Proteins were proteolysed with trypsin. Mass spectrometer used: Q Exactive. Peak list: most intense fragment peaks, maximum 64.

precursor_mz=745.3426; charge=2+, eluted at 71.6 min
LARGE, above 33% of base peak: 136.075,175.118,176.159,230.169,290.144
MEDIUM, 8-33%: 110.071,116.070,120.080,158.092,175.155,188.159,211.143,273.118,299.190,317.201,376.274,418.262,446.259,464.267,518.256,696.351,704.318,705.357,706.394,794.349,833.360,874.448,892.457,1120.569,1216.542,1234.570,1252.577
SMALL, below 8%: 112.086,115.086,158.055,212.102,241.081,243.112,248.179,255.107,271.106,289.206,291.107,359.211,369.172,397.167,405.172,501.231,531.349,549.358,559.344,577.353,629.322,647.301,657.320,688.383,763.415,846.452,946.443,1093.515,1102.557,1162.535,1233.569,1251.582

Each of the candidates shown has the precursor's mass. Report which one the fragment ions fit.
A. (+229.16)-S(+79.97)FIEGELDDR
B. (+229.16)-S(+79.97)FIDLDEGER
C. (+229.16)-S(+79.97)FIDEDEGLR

(A)

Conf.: confident
Assignments:
112.086: imm R-17
120.080: imm F
158.092: y1-17
175.118: y1
230.169: intact tag
273.118: y2-17
290.144: y2
369.172: a1
397.167: b1
405.172: y3
446.259: b2-98
501.231: y4-17
518.256: y4
559.344: b3-98
629.322: a3
647.301: y5
657.320: b3
688.383: b4-98
696.351: parent-98^2
704.318: y6
833.360: y7
874.448: b6-98
946.443: y8
1093.515: y9
1102.557: b8-98